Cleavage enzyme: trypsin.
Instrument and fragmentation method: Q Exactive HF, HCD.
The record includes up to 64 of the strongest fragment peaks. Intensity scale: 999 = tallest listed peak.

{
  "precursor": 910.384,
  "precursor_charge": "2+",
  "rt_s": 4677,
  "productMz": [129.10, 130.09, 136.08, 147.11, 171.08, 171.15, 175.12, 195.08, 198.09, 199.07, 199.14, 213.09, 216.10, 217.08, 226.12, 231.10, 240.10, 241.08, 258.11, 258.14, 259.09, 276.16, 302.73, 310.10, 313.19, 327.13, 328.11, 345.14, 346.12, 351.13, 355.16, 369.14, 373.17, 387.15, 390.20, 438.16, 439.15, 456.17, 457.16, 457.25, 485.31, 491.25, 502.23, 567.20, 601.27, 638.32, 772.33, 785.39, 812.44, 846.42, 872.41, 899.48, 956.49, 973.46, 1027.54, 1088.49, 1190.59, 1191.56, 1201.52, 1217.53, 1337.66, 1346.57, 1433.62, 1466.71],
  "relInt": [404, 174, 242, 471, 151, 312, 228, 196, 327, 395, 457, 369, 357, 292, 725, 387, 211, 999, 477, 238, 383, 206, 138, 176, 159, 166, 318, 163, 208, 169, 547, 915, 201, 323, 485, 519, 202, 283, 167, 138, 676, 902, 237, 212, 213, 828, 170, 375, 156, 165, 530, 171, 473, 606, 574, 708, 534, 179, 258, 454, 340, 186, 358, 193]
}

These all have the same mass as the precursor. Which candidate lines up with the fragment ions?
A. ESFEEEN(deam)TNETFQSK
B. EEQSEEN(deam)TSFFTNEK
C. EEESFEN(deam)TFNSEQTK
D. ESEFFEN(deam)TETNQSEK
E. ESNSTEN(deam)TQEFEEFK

The answer is EEQSEEN(deam)TSFFTNEK, option B. Matched b and y ions: 2 for A, 14 for B, 2 for C, 5 for D and 2 for E.

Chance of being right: 99%
Identified fragments: 129.10 = y1-H2O | 130.09 = y1-NH3 | 147.11 = y1 | 198.09 = int(QS-H2O) | 199.07 = int(SE-H2O) | 216.10 = int(QS) | 217.08 = int(SE) | 231.10 = a2 | 240.10 = int(EQ-H2O) | 241.08 = b2-H2O | 258.11 = int(EQ) | 258.14 = y2-H2O | 259.09 = b2 | 276.16 = y2 | 327.13 = int(EQS-H2O) | 328.11 = int(SEE-H2O) | 345.14 = int(EQS) | 346.12 = int(SEE) | 369.14 = b3-H2O | 373.17 = y3-NH3 | 387.15 = b3 | 390.20 = y3 | 456.17 = b4-H2O | 457.16 = b4-NH3 | 491.25 = y4 | 638.32 = y5 | 772.33 = y13-H2O²⁺ | 785.39 = y6 | 872.41 = y7 | 973.46 = y8 | 1088.49 = y9 | 1217.53 = y10 | 1346.57 = y11 | 1433.62 = y12